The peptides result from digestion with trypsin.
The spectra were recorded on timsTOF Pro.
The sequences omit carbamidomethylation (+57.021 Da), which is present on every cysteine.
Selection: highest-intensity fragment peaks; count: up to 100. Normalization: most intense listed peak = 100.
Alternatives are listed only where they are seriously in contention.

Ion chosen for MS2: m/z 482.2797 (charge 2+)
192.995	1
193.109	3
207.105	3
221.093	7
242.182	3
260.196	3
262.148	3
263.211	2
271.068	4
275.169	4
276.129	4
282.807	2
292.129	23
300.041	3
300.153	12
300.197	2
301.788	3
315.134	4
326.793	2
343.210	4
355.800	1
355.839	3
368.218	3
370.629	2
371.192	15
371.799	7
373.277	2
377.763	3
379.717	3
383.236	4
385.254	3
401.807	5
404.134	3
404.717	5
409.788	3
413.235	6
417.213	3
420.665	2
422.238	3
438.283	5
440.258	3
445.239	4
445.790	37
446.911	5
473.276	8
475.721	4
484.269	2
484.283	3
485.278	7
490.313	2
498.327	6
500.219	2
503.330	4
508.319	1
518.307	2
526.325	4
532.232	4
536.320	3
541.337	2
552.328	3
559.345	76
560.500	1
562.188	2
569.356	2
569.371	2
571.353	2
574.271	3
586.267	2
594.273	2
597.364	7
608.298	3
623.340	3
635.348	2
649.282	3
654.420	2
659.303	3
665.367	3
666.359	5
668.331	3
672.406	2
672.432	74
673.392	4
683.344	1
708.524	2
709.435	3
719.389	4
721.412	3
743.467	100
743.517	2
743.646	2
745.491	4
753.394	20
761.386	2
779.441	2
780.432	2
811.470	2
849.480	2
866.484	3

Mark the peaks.
260.196  y2
373.277  y3
559.345  y5
672.432  y6
743.467  y7
221.093  b2
292.129  b3
541.337  y5-18
654.420  y6-18
473.276  precursor-18^2
300.153  int IGE
371.192  int AIGE

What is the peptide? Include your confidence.
GYAIGEILK (prob. 99%)

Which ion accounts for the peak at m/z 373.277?
You are looking at y3 at m/z 373.277, which corresponds to the last 3 residues (ILK), charge 1+.

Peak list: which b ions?
b2 and b3.